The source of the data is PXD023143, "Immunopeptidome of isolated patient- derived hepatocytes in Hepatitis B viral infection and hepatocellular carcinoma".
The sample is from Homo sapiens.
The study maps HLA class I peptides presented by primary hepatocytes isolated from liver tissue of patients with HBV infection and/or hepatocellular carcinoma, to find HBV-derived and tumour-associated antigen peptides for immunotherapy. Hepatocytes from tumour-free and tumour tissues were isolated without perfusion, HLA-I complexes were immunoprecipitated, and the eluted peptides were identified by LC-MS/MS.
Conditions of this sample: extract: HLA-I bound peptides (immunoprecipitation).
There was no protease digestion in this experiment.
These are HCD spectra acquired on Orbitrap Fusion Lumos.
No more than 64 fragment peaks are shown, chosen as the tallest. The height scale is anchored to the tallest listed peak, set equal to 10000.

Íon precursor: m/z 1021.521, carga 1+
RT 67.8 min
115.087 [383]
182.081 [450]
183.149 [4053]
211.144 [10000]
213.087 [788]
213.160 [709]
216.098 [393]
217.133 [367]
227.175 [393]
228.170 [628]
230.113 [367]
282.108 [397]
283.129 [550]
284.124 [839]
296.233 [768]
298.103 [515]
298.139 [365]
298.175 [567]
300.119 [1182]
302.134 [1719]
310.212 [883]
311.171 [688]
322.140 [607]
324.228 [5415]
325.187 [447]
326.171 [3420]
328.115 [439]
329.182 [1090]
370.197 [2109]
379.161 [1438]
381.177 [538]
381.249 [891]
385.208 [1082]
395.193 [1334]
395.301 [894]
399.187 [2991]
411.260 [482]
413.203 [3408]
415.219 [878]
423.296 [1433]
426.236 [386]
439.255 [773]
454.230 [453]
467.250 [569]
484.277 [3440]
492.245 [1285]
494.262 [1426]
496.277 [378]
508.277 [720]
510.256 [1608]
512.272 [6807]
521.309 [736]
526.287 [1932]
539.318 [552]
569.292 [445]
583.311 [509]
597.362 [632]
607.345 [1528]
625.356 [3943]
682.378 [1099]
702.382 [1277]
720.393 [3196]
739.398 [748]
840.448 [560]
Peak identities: 182.081 y1 +Y; 283.129 y2 +T; 510.256 y5 +IGG; 720.393 y7 +PL; 302.134 b3 +VSD; 399.187 b4 +P; 512.272 b5 +L; 625.356 b6 +I; 682.378 b7 +G; 739.398 b8 +G; 840.448 b9 +T; 322.140 y3-H2O; 379.161 y4-H2O; 492.245 y5-H2O; 702.382 y7-H2O; 494.262 b5-H2O; 607.345 b6-H2O; 484.277 a5; 597.362 a6; 216.098 internal GGT; 282.108 internal SDP-H2O; 300.119 internal SDP; 324.228 internal PLI; 326.171 internal DPL; 329.182 internal IGGT; 381.249 internal PLIG; 413.203 internal SDPL; 439.255 internal DPLI; 539.318 internal PLIGGT
Top candidate: VSDPLIGGTY - secure
Mods: none | Calculated mass: 1020.5128 Da | Matched intensity: 58% | Cleavages seen: 7 of 9 | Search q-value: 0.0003 | Taxon: Homo sapiens | Measured neutral mass: 1020.514 Da